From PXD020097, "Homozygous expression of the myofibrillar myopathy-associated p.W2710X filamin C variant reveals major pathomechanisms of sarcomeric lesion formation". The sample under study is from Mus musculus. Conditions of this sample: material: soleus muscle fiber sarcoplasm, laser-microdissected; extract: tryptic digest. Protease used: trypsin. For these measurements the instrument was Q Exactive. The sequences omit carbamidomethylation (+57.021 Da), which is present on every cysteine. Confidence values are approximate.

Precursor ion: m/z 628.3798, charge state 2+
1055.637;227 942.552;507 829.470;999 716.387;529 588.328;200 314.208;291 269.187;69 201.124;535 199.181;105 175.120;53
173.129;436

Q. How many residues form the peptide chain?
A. It contains 10 residues.

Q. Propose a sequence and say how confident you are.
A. SLLIIQWNIR
Certainty: 99%

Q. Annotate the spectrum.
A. 829.470: y6 | 201.124: b2 | 716.387: y5 | 942.552: y7 | 173.129: a2 | 314.208: b3 | 1055.637: y8 | 588.328: y4 | 175.120: y1

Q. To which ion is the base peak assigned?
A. The ion y6 gives the peak at m/z 829.470; it corresponds to the last 6 residues (IQWNIR), charge 1+.

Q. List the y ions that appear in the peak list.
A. y1, y4, y5, y6, y7 and y8.